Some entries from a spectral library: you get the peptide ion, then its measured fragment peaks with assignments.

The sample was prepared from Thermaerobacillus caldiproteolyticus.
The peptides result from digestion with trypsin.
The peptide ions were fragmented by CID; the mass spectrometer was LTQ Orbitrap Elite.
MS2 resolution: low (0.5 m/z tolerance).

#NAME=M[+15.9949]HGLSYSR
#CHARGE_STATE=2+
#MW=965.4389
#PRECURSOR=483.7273
|peak_mz|intensity|label|
|:-:|:-:|:-:|
|174.99|287|y1|
|175.97|116||
|178.09|747||
|179.01|122||
|193.02|156||
|204.01|277||
|206.06|131||
|221.02|1174||
|221.94|110||
|223.03|2229||
|224.03|225||
|251.08|4113||
|252.05|463||
|262.19|129||
|266.98|159||
|267.96|110||
|274.11|519||
|285.00|1537|b2|
|286.09|170||
|306.99|156||
|330.00|1014||
|331.06|202||
|342.08|469|b3|
|378.16|101||
|390.55|113||
|409.51|118||
|410.34|597|y7++|
|415.15|172||
|416.13|168||
|419.92|167||
|425.18|441|y3|
|427.13|178||
|428.27|131||
|429.35|873||
|434.35|5771||
|435.66|104||
|437.94|385||
|439.04|156||
|442.11|341||
|443.29|1699||
|444.50|139||
|449.22|108||
|450.09|102||
|450.77|732||
|451.83|2934||
|453.17|352||
|454.02|155||
|455.19|568|b4|
|456.14|153|b4 iso1|
|457.27|203||
|460.12|136||
|461.32|170||
|465.16|274||
|465.91|488||
|466.58|1333||
|474.04|1692||
|474.87|3855|parent-H2O++|
|475.93|115||
|490.25|170||
|512.21|951|y4|
|513.17|210|y4 iso1|
|514.23|101||
|542.16|102||
|600.25|104||
|625.31|802|y5|
|626.47|162|y5 iso1|
|635.16|101||
|636.09|1435||
|637.00|373||
|682.33|4067|y6|
|683.35|1317|y6 iso1|
|693.29|376||
|694.58|284||
|714.45|170||
|716.33|9999||
|717.32|3198||
|718.33|126||
|792.22|248|b7|
|819.41|251|y7|
|820.36|142|y7 iso1|
|829.62|447||
|830.26|821||
|831.14|190||
|928.45|260||
P(correct): 0.99

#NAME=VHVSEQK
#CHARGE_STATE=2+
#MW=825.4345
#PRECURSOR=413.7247
|peak_mz|intensity|label|
|:-:|:-:|:-:|
|128.99|215|y1-H2O|
|130.04|115||
|147.16|190||
|163.99|191||
|165.97|725||
|209.11|661|a2|
|220.04|1600|b2-NH3|
|221.02|184||
|237.09|6435|b2|
|238.04|861||
|239.08|251||
|240.07|239||
|257.07|693|y2-H2O|
|258.07|1761|y2-NH3|
|259.22|178||
|275.12|1494|y2|
|276.16|287||
|301.15|459||
|302.14|122||
|324.97|234||
|325.93|193||
|336.16|2352|b3|
|337.15|523||
|357.19|178||
|364.28|5361|y6++|
|365.44|102||
|368.00|148||
|369.21|109||
|370.11|125||
|381.19|180||
|381.91|218||
|384.02|210||
|385.05|108||
|386.15|162||
|387.41|169||
|391.53|231||
|395.06|250||
|396.07|1445||
|397.10|220||
|398.11|185||
|399.11|191||
|402.41|158||
|404.16|851|y3|
|405.01|4372|parent-H2O++|
|423.21|125||
|453.18|163||
|454.53|115||
|491.24|2352|y4|
|492.21|684|y4 iso1|
|524.38|132||
|534.24|839|b5-H2O|
|535.37|311|b5-H2O iso1|
|547.58|141||
|551.30|161||
|552.29|2690|b5|
|553.41|634|b5 iso1|
|572.33|231|y5-H2O|
|589.73|197||
|590.34|9999|y5|
|591.30|3061|y5 iso1|
|592.01|133||
|622.29|375||
|680.29|626|b6|
|681.32|369||
|698.43|139||
|727.50|151||
P(correct): 0.99

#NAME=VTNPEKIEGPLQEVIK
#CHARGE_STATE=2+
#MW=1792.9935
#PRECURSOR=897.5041
|peak_mz|intensity|label|
|:-:|:-:|:-:|
|261.17|740||
|323.12|403||
|324.26|475||
|351.27|482||
|355.13|2517||
|360.17|668||
|374.09|1854||
|395.18|1116|b4-NH3|
|451.30|433||
|468.27|609||
|470.39|948|y4-H2O|
|488.24|685|y4|
|503.09|1230||
|524.17|1086|b5-NH3|
|541.22|803|b5|
|595.29|550||
|597.30|1786||
|598.51|568||
|610.80|459||
|616.55|427|y5|
|618.82|1512||
|624.47|516||
|628.04|422||
|636.46|581||
|638.37|632||
|654.55|829||
|655.33|663||
|669.31|931|b6|
|678.47|540||
|692.24|526||
|705.15|539||
|709.53|422||
|710.31|624||
|718.47|2224|b13++|
|731.66|517||
|733.29|440||
|740.58|7704|y13++|
|746.31|902||
|747.41|435||
|751.32|1811||
|752.58|460||
|753.40|757||
|754.48|495||
|764.47|2783|b7-H2O|
|765.45|1183||
|767.83|740||
|768.53|723||
|782.61|2088|b7|
|783.50|1009|b7 iso1|
|784.76|457||
|797.67|4577|y14++|
|815.53|462||
|824.48|487||
|825.40|589||
|826.61|2093|y7|
|827.49|655|y7 iso1|
|838.99|529||
|848.17|1665|y15++|
|850.47|411||
|853.21|1410||
|865.33|432||
|866.31|1280||
|867.64|530||
|875.55|1666||
|879.51|2998||
|880.57|1503||
|881.43|414||
|883.53|9999|y8|
|884.55|2059|y8 iso1|
|888.10|436||
|888.89|2169||
|911.43|1694|b8|
|912.66|667||
|966.70|436||
|968.45|1039|b9|
|969.74|643||
|992.58|917||
|994.54|1758|y9-H2O|
|995.56|881|y9-H2O iso1|
|1012.61|8861|y9|
|1013.62|3537|y9 iso1|
|1047.72|491|b10-H2O|
|1121.61|533||
|1122.51|620||
|1125.68|7060|y10|
|1126.71|3989|y10 iso1|
|1160.76|422|b11-H2O|
|1178.78|978|b11|
|1220.29|456||
|1221.00|709||
|1253.73|1937|y11|
|1255.06|1340||
|1308.17|488||
|1333.76|537||
|1436.79|532||
|1479.94|1927|y13|
|1480.86|1162|y13 iso1|
|1534.89|1169|b14|
|1536.07|1301|b14 iso1|
|1647.95|637|b15|
P(correct): 0.99

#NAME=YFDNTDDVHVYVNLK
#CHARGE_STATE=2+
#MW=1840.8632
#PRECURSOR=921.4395
|peak_mz|intensity|label|
|:-:|:-:|:-:|
|283.17|140||
|357.24|104||
|374.21|280|y3|
|407.19|172||
|408.24|142||
|473.30|341|y4|
|480.14|255||
|497.28|181||
|498.19|363||
|583.33|104||
|609.35|151||
|611.30|310||
|628.35|209||
|636.40|1748|y5|
|637.39|600|y5 iso1|
|641.27|112||
|678.72|106||
|700.46|200||
|708.70|190||
|709.34|538||
|721.28|101||
|722.30|147||
|735.45|603|y6|
|736.51|296|y6 iso1|
|738.32|118||
|739.38|131||
|756.32|288|b6|
|757.39|336|y13-H2O++|
|758.39|413||
|766.53|1025|y13++|
|767.35|424||
|775.39|268||
|832.15|119||
|836.72|124||
|840.34|410||
|845.29|116||
|854.36|209|b7-NH3|
|855.39|186||
|871.25|326|b7|
|872.49|1354|y7|
|873.50|791|y7 iso1|
|874.48|148||
|885.46|161||
|886.46|248||
|887.50|105||
|903.51|2739||
|904.49|9999||
|905.49|3593||
|906.37|167||
|912.48|353|parent-H2O++|
|953.29|408|b8-NH3|
|954.45|127||
|971.58|583|y8|
|972.82|359||
|1086.60|576|y9|
|1087.61|284|y9 iso1|
|1088.65|101||
|1107.47|567|b9|
|1108.51|258|b9 iso1|
|1158.65|128||
|1178.47|155||
|1188.60|128||
|1189.43|158||
|1201.62|534|y10|
|1202.70|341|y10 iso1|
|1206.50|1210|b10|
|1207.52|792|b10 iso1|
|1208.79|212||
|1285.74|104||
|1302.68|259|y11|
|1303.76|263|y11 iso1|
|1369.63|424|b11|
|1370.64|286|b11 iso1|
|1371.86|107||
|1416.75|112||
|1417.67|122||
|1468.68|350|b12|
|1469.68|328|b12 iso1|
|1470.77|132||
|1531.74|170||
|1532.78|267||
|1533.92|137||
|1582.65|106|b13|
|1583.54|125|b13 iso1|
|1695.70|213|b14|
|1696.77|146|b14 iso1|
P(correct): 0.99

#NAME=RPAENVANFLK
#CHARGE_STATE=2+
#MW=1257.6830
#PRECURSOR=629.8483
|peak_mz|intensity|label|
|:-:|:-:|:-:|
|242.15|335|y2-H2O|
|243.28|888|y2-NH3|
|244.30|418||
|254.26|402|b2|
|260.18|1225|y2|
|334.30|635||
|354.49|303||
|356.31|1407||
|357.12|861||
|369.71|381||
|370.42|350||
|391.11|311||
|401.18|338||
|402.12|453||
|407.24|1044|y3|
|412.93|484||
|418.15|461||
|426.63|1111||
|427.46|1722||
|454.35|803|b4|
|455.35|2350||
|456.40|474||
|470.80|339||
|486.33|433||
|491.88|1178||
|497.19|333||
|500.37|5776|b9++|
|501.49|627||
|504.35|298|y4-NH3|
|507.99|382||
|521.50|862|y4|
|522.52|426||
|525.23|335||
|528.34|298||
|531.40|359||
|537.86|422||
|542.34|354||
|552.24|299||
|555.84|320||
|556.89|475||
|565.73|449||
|568.26|518|b5|
|576.26|320||
|579.61|434||
|585.31|555||
|586.20|785||
|587.49|668||
|588.96|387||
|592.40|762|y5|
|593.61|456||
|594.42|330||
|597.14|325||
|598.04|716||
|599.51|332||
|600.36|1155||
|601.49|339||
|602.42|500||
|607.65|822||
|611.33|2048||
|612.29|3017||
|613.38|1701||
|617.44|324||
|620.28|787||
|621.15|9999|parent-H2O++|
|622.12|1769||
|639.56|546||
|667.35|1472|b6|
|668.40|807|b6 iso1|
|710.52|335||
|720.49|398|b7-H2O|
|738.58|2174|b7|
|739.52|1001|b7 iso1|
|745.48|303||
|755.60|482||
|793.44|303||
|803.46|9652||
|804.35|2298||
|805.29|1127||
|806.55|355||
|835.56|568||
|851.77|334||
|852.61|5009|b8|
|853.38|1738||
|902.63|589||
|903.46|506||
|971.63|1200||
|982.47|1005|b9-NH3|
|999.52|5248|b9|
|1000.60|2656|b9 iso1|
|1015.69|890||
|1016.62|448||
|1084.50|950|y10-H2O or a10|
|1085.87|349||
|1095.61|309|b10-NH3|
|1102.77|1981|y10|
|1103.59|905|y10 iso1|
|1112.55|5214|b10|
|1113.76|3669||
|1130.75|546||
|1199.89|382||
P(correct): 0.99